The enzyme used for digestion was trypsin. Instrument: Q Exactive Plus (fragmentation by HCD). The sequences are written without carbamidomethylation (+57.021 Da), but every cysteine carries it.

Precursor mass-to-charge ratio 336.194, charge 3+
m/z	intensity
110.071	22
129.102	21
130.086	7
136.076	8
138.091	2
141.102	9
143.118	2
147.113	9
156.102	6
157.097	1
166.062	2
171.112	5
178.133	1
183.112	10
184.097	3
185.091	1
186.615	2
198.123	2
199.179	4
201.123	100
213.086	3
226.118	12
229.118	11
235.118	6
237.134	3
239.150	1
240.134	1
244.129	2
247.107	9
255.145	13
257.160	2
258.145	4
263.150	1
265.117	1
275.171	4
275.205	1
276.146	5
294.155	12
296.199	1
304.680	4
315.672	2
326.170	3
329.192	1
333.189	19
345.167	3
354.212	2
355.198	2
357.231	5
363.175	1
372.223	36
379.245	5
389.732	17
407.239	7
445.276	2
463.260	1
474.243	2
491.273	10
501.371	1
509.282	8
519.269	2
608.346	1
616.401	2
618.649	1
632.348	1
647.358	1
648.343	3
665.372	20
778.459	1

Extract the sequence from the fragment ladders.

The uncharged mass of the precursor at m/z 336.194 (3+) is 1005.560 Da.

From the C-terminus, the y series, with water plus one proton (19.018) as its origin:
y1 147.113: +128.095 = K
y2 275.171: +128.058 = Q
y3 372.223: +97.052 = P
y4 509.282: +137.059 = H
y5 608.346: +99.064 = V
y6 665.372: +57.026 = G
y7 778.459: +113.087 = L/I
How far from the last y ion to MH+? 228.11 = a gap that could be D + L/I, or E + V, or M + P

Combined: [gap 228.11]LGVHPQK. These steps give only the mass of each gap. Mass does not tell L from I, so L stands for either.

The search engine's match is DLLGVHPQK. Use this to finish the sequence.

228.11: DL, 228.111 by calculation
The peptide's calculated mass is 1005.561 Da.

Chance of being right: 99%
Annotated peaks:
* 110.071 = immonium H
* 129.102 = y1-H2O
* 130.086 = y1-NH3
* 138.091 = y2(2+)
* 143.118 = internal LG-CO
* 147.113 = y1
* 157.097 = internal GV
* 171.112 = internal LG
* 186.615 = y3(2+)
* 198.123 = internal PQ-CO
* 201.123 = a2
* 226.118 = internal PQ
* 229.118 = b2
* 235.118 = internal HP
* 237.134 = internal VH
* 255.145 = y4(2+)
* 257.160 = y2-H2O
* 258.145 = y2-NH3
* 275.171 = y2
* 294.155 = internal GVH
* 304.680 = y5(2+)
* 333.189 = y6(2+)
* 354.212 = y3-H2O
* 355.198 = y3-NH3
* 363.175 = internal HPQ
* 372.223 = y3
* 389.732 = y7(2+)
* 407.239 = internal LGVH
* 491.273 = y4-H2O
* 509.282 = y4
* 608.346 = y5
* 648.343 = y6-NH3
* 665.372 = y6
* 778.459 = y7